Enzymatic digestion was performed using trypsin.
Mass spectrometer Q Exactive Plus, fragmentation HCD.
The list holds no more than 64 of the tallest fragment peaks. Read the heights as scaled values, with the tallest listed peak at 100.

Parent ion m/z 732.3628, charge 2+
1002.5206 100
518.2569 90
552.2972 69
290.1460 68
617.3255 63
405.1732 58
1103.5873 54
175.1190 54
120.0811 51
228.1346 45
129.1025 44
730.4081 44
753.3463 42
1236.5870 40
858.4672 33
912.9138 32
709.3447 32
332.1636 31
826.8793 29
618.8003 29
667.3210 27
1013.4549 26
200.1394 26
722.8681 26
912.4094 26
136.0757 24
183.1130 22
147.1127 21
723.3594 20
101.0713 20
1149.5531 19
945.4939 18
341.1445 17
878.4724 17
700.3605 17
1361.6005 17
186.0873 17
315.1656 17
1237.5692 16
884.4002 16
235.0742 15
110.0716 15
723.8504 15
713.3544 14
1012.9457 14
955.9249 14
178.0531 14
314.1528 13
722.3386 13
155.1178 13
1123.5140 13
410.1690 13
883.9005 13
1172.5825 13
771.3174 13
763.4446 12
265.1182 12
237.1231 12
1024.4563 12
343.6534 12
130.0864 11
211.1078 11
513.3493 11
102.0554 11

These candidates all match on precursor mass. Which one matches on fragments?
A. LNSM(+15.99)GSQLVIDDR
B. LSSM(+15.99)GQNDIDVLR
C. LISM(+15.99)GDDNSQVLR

Best fit: A
For the b and y ions, the match counts are 14 for A, 2 for B and 3 for C.

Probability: 99%
Interpreted peaks: 101.0713 imm Q | 175.1190 y1 | 200.1394 a2 | 211.1078 b2-NH3 | 228.1346 b2 | 235.0742 internal SM(+15.99) | 290.1460 y2 | 315.1656 b3 | 405.1732 y3 | 518.2569 y4 | 617.3255 y5 | 618.8003 y11++ | 700.3605 prec-CH4SO++ | 723.3594 prec-H2O++ | 723.8504 prec-NH3++ | 730.4081 y6 | 858.4672 y7 | 945.4939 y8 | 1002.5206 y9 | 1149.5531 y10 | 1172.5825 y11-CH4SO | 1236.5870 y11